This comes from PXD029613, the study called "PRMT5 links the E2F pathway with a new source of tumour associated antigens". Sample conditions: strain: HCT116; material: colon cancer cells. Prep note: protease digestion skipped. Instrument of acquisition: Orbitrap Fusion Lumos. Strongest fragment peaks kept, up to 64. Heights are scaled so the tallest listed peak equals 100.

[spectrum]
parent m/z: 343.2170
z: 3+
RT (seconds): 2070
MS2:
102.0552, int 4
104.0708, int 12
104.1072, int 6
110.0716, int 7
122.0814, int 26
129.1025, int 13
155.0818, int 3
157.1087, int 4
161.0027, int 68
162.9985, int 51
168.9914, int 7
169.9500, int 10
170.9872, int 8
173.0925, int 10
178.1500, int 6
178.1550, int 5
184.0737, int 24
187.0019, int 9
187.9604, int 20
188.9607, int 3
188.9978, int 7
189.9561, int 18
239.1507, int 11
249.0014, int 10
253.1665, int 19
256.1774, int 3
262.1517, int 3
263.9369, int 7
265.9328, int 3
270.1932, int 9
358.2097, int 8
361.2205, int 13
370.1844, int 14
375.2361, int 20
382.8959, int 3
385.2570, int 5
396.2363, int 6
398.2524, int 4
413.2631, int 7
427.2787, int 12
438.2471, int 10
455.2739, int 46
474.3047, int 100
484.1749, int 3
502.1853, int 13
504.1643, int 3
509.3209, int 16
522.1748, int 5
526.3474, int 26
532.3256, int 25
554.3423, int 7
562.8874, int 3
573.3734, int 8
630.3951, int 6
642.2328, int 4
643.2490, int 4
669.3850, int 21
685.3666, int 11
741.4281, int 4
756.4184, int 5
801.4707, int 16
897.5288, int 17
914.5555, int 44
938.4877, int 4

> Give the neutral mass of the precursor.
Evaluating 3 × (m/z − 1.00728) gives 1026.629 Da.

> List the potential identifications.
IRQGVVRSL, firm

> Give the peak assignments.
375.2361: y3; 474.3047: y4; 573.3734: y5; 630.3951: y6; 914.5555: y8; 270.1932: b2; 398.2524: b3; 455.2739: b4; 554.3423: b5; 358.2097: y3-NH3; 741.4281: y7-NH3; 897.5288: y8-NH3; 253.1665: b2-NH3; 438.2471: b4-NH3; 427.2787: a4; 526.3474: a5

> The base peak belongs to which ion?
It is y4 at m/z 474.3047: the last 4 residues (VRSL), charge 1+.

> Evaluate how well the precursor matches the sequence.
The calculated m/z equals 343.2172; accordingly, the error equals -0.6 ppm.

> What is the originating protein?
mRNA-decapping enzyme 1B (DCP1B, Q8IZD4), residues 266 to 274.